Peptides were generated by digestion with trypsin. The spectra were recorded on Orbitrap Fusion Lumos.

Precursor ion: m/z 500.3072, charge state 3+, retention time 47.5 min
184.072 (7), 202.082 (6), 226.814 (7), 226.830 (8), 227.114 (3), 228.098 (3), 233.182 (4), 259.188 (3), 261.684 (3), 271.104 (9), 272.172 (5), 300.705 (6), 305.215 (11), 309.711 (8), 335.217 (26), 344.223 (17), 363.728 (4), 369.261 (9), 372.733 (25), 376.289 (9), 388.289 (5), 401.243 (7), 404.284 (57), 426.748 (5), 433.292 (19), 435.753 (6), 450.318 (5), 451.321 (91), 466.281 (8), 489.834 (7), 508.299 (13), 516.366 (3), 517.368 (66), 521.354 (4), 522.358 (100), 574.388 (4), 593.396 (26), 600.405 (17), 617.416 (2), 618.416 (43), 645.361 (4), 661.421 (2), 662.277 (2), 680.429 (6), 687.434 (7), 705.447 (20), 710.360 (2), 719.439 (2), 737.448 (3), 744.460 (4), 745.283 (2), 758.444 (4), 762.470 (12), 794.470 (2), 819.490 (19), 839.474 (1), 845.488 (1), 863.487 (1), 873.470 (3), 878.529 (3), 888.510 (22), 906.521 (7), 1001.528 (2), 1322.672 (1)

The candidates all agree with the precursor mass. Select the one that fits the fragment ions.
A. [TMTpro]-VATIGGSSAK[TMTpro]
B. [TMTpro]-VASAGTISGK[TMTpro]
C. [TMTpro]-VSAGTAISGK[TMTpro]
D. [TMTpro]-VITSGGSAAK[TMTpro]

D - [TMTpro]-VITSGGSAAK[TMTpro]. The counts of b and y ions that match are 4 for A, 2 for B, 2 for C and 14 for D.

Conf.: very strong, 99%
Assignments:
mz,ion
184.072,int SGG-H2O
202.082,int SGG
261.684,y2++
305.215,cleaved tag
376.289,a1
404.284,b1
451.321,y1
517.368,b2
522.358,y2
593.396,y3
600.405,b3-H2O
618.416,b3
680.429,y4
687.434,b4-H2O
705.447,b4
719.439,y5-H2O
737.448,y5
744.460,b5-H2O
762.470,b5
794.470,y6
819.490,b6
863.487,y7-H2O
878.529,a7
888.510,b7-H2O
906.521,b7